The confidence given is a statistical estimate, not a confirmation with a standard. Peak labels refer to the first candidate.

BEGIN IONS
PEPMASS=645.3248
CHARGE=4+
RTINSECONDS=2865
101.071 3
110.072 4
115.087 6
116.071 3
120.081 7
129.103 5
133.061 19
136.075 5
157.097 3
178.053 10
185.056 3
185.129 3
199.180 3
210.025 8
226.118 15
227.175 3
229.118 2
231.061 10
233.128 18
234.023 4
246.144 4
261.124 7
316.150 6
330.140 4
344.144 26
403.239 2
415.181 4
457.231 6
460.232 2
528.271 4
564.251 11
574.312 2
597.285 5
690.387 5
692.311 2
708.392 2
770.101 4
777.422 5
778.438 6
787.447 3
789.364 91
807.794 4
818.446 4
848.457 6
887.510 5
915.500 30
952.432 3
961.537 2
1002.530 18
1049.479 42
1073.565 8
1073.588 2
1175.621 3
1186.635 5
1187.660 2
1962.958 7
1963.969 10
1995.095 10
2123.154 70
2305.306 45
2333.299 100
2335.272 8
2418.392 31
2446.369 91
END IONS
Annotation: 789.364 = y(8)+ | 1049.479 = y(10)+ | 344.144 = b(3)+ | 226.118 = int. PGA | 564.251 = y(5)+ | 231.061 = b(2)+ | 1963.969 = y(18)+ | 316.150 = a(3)+ | 457.231 = b(4)+ | 136.075 = imm Y | 597.285 = b(6)-H2O+ | 110.072 = imm H | 528.271 = b(5)+ | 330.140 = y(3)+ | 952.432 = y(9)+ | 101.071 = imm Q | 460.232 = int. PGAPH | 692.311 = y(7)+
Putative IDs:
1. DDILASPPRLPEPQPYPGAPHHSS [almost certain, 99%]
PTMs: none
Elemental formula: C115H172N32O36
Error: +3.4 ppm
Bond coverage: 11 of 23
Species: Homo sapiens
Neutral mass: 2577.270 Da
Order taken from the database: P7-Q14, G18-A19, P20-H21, H22-S24

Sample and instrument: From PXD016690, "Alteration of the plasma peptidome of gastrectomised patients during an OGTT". The biological source of the sample is Homo sapiens. Sample conditions: material: blood plasma; extract: acetonitrile precipitation and HLB solid-phase extraction (peptides). Take into account that no protease digestion was applied to these peptides. The experiment used Q Exactive as its mass spectrometer.